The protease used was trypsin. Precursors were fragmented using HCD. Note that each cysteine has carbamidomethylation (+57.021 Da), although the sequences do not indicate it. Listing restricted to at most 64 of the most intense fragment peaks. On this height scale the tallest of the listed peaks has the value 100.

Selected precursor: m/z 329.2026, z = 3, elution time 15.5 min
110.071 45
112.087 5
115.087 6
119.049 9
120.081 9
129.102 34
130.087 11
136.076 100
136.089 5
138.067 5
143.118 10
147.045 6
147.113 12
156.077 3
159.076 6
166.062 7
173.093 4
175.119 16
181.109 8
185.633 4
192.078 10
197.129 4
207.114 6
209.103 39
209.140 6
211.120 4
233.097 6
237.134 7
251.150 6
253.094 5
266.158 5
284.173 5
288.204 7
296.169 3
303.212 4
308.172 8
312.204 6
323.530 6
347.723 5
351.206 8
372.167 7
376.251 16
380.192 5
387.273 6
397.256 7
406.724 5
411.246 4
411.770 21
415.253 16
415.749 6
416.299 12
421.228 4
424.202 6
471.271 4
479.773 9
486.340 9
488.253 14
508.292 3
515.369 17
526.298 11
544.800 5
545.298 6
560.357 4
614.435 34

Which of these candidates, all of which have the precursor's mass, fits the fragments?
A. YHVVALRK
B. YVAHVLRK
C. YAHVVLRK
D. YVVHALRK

C - YAHVVLRK.

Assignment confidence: 99%
Assignments: immonium H = 110.071 | immonium R-NH3 = 112.087 | y1-H2O = 129.102 | y1-NH3 = 130.087 | immonium Y = 136.076 | y1 = 147.113 | internal AH-CO = 181.109 | a2 = 207.114 | internal AH = 209.103 | internal HV-CO = 209.140 | internal HV = 237.134 | y2 = 303.212 | internal AHV = 308.172 | parent-NH3(3+) = 323.530 | b3 = 372.167 | y6(2+) = 376.251 | b7-H2O(2+) = 411.246 | y7(2+) = 411.770 | y3 = 416.299 | y4 = 515.369 | y5 = 614.435